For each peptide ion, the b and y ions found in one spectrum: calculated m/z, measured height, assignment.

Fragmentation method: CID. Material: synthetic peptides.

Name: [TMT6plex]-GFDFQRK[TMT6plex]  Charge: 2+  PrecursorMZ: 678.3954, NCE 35
287.192; 3.0 "b1"
376.276; 35.0 "y1"
404.256; 29.0 "y4(2+)"
434.260; 6.0 "b2"
461.769; 4.0 "y5(2+)"
490.761; 4.0 "b6(2+)"
532.377; 4.0 "y2"
535.303; 2.0 "y6(2+)"
549.287; 100.0 "b3"
660.435; 16.0 "y3"
696.355; 4.0 "b4"
807.504; 86.0 "y4"
824.414; 7.0 "b5"
922.531; 7.0 "y5"
980.515; 22.0 "b6"
1069.599; 2.0 "y6"

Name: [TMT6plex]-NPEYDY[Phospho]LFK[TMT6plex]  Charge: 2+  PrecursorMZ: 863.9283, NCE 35
344.213; 58.0 "b1"
376.276; 23.0 "y1"
441.266; 1.0 "b2"
523.344; 15.0 "y2"
570.308; 27.0 "b3"
636.428; 8.0 "y3"
643.799; 2.0 "y7(2+)"
692.325; 12.0 "y8(2+)"
733.372; 15.0 "b4"
848.399; 59.0 "b5"
879.458; 48.0 "y4"
994.485; 17.0 "y5"
1091.428; 5.0 "b6"
1157.548; 29.0 "y6"
1204.512; 11.0 "b7"
1286.591; 7.0 "y7"
1351.581; 15.0 "b8"
1383.644; 100.0 "y8"

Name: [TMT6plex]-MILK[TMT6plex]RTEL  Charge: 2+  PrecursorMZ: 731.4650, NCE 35
361.211; 8.0 "b1"
472.822; 6.0 "b4(2+)"
474.295; 9.0 "b2"
518.293; 4.0 "y4"
551.363; 20.0 "y7(2+)"
587.379; 12.0 "b3"
601.396; 15.0 "b6(2+)"
665.918; 100.0 "b7(2+)"
875.551; 5.0 "y5"
944.637; 4.0 "b4"
988.635; 10.0 "y6"
1101.719; 7.0 "y7"

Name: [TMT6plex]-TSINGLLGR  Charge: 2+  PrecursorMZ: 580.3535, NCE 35
175.119; 19.7 "y1"
232.140; 5.3 "y2"
331.218; 27.6 "b1"
345.224; 7.9 "y3"
371.732; 2.6 "y7(2+)"
415.248; 1.3 "y8(2+)"
418.250; 18.4 "b2"
458.309; 3.9 "y4"
515.330; 18.4 "y5"
531.334; 23.7 "b3"
629.373; 26.3 "y6"
645.377; 25.0 "b4"
702.398; 60.5 "b5"
742.457; 22.4 "y7"
815.482; 100.0 "b6"
829.489; 73.7 "y8"
928.567; 56.6 "b7"
985.588; 55.3 "b8"

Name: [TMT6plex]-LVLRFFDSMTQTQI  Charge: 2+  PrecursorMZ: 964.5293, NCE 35
343.254; 5.0 "b1"
361.208; 3.0 "y3"
442.323; 6.0 "b2"
555.407; 3.0 "b3"
560.839; 28.0 "b7(2+)"
590.314; 2.0 "y5"
604.355; 4.0 "b8(2+)"
669.876; 6.0 "b9(2+)"
687.330; 1.0 "y11(2+)"
711.508; 11.0 "b4"
720.400; 20.0 "b10(2+)"
721.355; 2.0 "y6"
743.872; 2.0 "y12(2+)"
784.429; 42.0 "b11(2+)"
793.406; 14.0 "y13(2+)"
808.387; 7.0 "y7"
834.953; 35.0 "b12(2+)"
858.576; 7.0 "b5"
898.982; 100.0 "b13(2+)"
923.414; 4.0 "y8"
1005.645; 11.0 "b6"
1120.672; 61.0 "b7"
1207.704; 6.0 "b8"
1217.551; 1.0 "y10"
1338.744; 17.0 "b9"
1373.652; 3.0 "y11"
1439.792; 10.0 "b10"
1486.736; 5.0 "y12"
1567.850; 16.0 "b11"
1585.804; 8.0 "y13"
1668.898; 6.0 "b12"

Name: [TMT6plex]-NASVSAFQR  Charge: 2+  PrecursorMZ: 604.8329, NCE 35
175.119; 11.0 "y1"
261.145; 1.0 "y4(2+)"
303.178; 5.0 "y2"
344.213; 59.0 "b1"
397.711; 1.0 "y7(2+)"
415.250; 39.0 "b2"
433.230; 14.0 "y8(2+)"
450.246; 8.0 "y3"
502.282; 57.0 "b3"
521.283; 11.0 "y4"
608.315; 19.0 "y5"
688.383; 50.0 "b5"
707.383; 23.0 "y6"
759.420; 100.0 "b6"
794.416; 62.0 "y7"
865.453; 67.0 "y8"
906.488; 68.0 "b7"
1034.547; 56.0 "b8"

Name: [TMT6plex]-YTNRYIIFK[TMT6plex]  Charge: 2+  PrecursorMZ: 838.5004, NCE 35
375.260; 3.0 "y4(2+)"
376.276; 98.0 "y1"
382.716; 2.0 "b4(2+)"
393.234; 19.0 "b1"
464.248; 3.0 "b5(2+)"
494.281; 17.0 "b2"
520.790; 13.0 "b6(2+)"
523.344; 100.0 "y2"
534.842; 12.0 "y6(2+)"
577.332; 20.0 "b7(2+)"
591.863; 11.0 "y7(2+)"
608.324; 16.0 "b3"
636.428; 74.0 "y3"
642.387; 16.0 "y8(2+)"
650.866; 38.0 "b8(2+)"
749.512; 43.0 "y4"
764.425; 52.0 "b4"
912.576; 75.0 "y5"
927.489; 17.0 "b5"
1040.573; 37.0 "b6"
1068.677; 12.0 "y6"
1153.657; 68.0 "b7"
1182.720; 7.0 "y7"
1283.767; 32.0 "y8"
1300.725; 89.0 "b8"

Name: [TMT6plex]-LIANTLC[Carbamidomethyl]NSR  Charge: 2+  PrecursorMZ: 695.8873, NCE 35
262.151; 2.0 "y2"
343.254; 69.0 "b1"
376.194; 5.0 "y3"
456.338; 53.0 "b2"
527.375; 28.0 "b3"
536.225; 11.0 "y4"
641.418; 29.0 "b4"
649.309; 13.0 "y5"
742.466; 31.0 "b5"
750.356; 15.0 "y6"
855.550; 37.0 "b6"
864.399; 36.0 "y7"
935.436; 99.0 "y8"
1015.581; 20.0 "b7"
1048.520; 100.0 "y9"
1129.624; 11.0 "b8"
1216.656; 11.0 "b9"

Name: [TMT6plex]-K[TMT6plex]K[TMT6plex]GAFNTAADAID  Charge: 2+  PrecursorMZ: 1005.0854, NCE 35
587.428; 2.0 "b1"
667.432; 12.0 "b6(2+)"
676.315; 2.0 "y7"
717.955; 7.0 "b7(2+)"
753.474; 12.0 "b8(2+)"
788.993; 7.0 "b9(2+)"
846.506; 100.0 "b10(2+)"
882.025; 50.0 "b11(2+)"
937.426; 3.0 "y9"
938.567; 39.0 "b12(2+)"
944.686; 3.0 "b2"
1072.745; 2.0 "b4"
1219.813; 2.0 "b5"
1333.856; 1.0 "b6"

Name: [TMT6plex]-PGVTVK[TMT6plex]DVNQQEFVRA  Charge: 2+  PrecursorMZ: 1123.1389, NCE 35
384.244; 6.0 "b2"
483.313; 13.0 "b3"
492.293; 9.0 "y4"
584.361; 11.0 "b4"
621.336; 4.0 "y5"
627.895; 1.0 "b8(2+)"
683.429; 9.0 "b5"
684.916; 3.0 "b9(2+)"
749.394; 9.0 "y6"
781.928; 5.0 "y11(2+)"
812.975; 7.0 "b11(2+)"
831.462; 4.0 "y12(2+)"
877.453; 22.0 "y7"
881.986; 5.0 "y13(2+)"
931.520; 2.0 "y14(2+)"
951.030; 18.0 "b13(2+)"
991.496; 20.0 "y8"
1000.565; 17.0 "b14(2+)"
1040.687; 18.0 "b6"
1078.615; 39.0 "b15(2+)"
1090.564; 100.0 "y9"
1155.714; 86.0 "b7"
1205.591; 20.0 "y10"
1254.782; 8.0 "b8"
1368.825; 8.0 "b9"
1496.884; 5.0 "b10"
1562.849; 17.0 "y11"
1624.942; 4.0 "b11"
1661.917; 8.0 "y12"
1753.985; 8.0 "b12"
1762.965; 18.0 "y13"
1862.033; 2.0 "y14"
1901.053; 2.0 "b13"
1919.055; 3.0 "y15"
2000.122; 2.0 "b14"

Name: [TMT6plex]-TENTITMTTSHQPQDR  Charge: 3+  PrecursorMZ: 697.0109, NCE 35
209.606; 2.0 "y3(2+)"
290.146; 1.0 "y2"
331.218; 18.0 "b1"
390.691; 5.0 "y6(2+)"
418.204; 2.0 "y3"
434.207; 4.0 "y7(2+)"
460.260; 4.0 "b2"
484.731; 3.0 "y8(2+)"
515.257; 48.0 "y4"
535.255; 3.0 "y9(2+)"
574.303; 7.0 "b3"
600.775; 4.0 "y10(2+)"
643.316; 20.0 "y5"
651.299; 10.0 "y11(2+)"
675.351; 100.0 "b4"
723.858; 6.0 "b11(2+)"
758.365; 1.0 "y13(2+)"
780.375; 18.0 "y6"
788.435; 63.0 "b5"
815.386; 3.0 "y14(2+)"
836.414; 2.0 "b13(2+)"
867.407; 14.0 "y7"
889.483; 12.0 "b6"
900.443; 4.0 "b14(2+)"
957.957; 24.0 "b15(2+)"
968.454; 18.0 "y8"
1020.523; 6.0 "b7"
1069.502; 7.0 "y9"
1121.571; 4.0 "b8"
1200.543; 3.0 "y10"
1222.619; 2.0 "b9"
1301.590; 3.0 "y11"
1309.651; 3.0 "b10"

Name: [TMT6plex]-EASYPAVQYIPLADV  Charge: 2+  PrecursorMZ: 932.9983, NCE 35
514.287; 78.0 "y5"
517.282; 4.0 "b3"
627.371; 8.0 "y6"
680.345; 24.0 "b4"
790.435; 6.0 "y7"
848.435; 5.0 "b6"
918.493; 15.0 "y8"
947.504; 24.0 "b7"
1017.562; 2.0 "y9"
1075.562; 10.0 "b8"
1185.651; 15.0 "y11"
1238.625; 9.0 "b9"
1351.710; 100.0 "b10"